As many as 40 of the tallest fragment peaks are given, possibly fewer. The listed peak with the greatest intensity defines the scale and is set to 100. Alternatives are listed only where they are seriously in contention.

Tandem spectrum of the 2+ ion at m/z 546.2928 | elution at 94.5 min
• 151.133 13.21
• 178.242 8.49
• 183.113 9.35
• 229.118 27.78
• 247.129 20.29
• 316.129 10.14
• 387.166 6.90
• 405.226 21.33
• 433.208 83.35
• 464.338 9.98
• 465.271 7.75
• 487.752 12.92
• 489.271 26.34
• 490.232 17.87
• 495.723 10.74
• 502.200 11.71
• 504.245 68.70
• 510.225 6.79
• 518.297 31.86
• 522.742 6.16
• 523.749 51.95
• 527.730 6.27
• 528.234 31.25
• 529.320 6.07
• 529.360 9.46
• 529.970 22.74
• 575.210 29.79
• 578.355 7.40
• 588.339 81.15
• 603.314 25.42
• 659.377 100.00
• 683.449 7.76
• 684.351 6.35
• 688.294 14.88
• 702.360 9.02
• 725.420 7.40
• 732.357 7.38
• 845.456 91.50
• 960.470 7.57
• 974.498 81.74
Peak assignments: 247.13 = y2 | 433.21 = y3 | 504.25 = y4 | 603.31 = y5 | 732.36 = y6 | 489.27 = b4 | 588.34 = b5 | 659.38 = b6 | 845.46 = b7 | 974.50 = b8 | 229.12 = y2-H2O | 316.13 = internal-WE | 387.17 = internal-AWE
Sequences that fit:
#1 VLFEVAWEV: 99%
Molecular formula: C54H78N10O14
Monoisotopic mass: 1090.5699 Da
Mass error: +1.1 ppm
Intensity explained: 62%
Backbone bonds with an ion: 6 of 8
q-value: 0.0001
Neutral mass: 1090.571 Da
Residues the ladder does not order: V1-F3

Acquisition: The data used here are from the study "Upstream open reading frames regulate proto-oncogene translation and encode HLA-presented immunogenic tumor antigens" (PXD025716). The analysed material came from Homo sapiens. Sample details: material: CD34-enriched hematopoietic progenitor cells from mobilized blood; clinical group: benign (no hematological malignancy); extract: HLA class I peptides (W6/32 immunoaffinity); method: nano-LC-MS/MS, Orbitrap Fusion Lumos, CID, positive. The peptides were analyzed without enzymatic digestion. Fragmentation used: CID.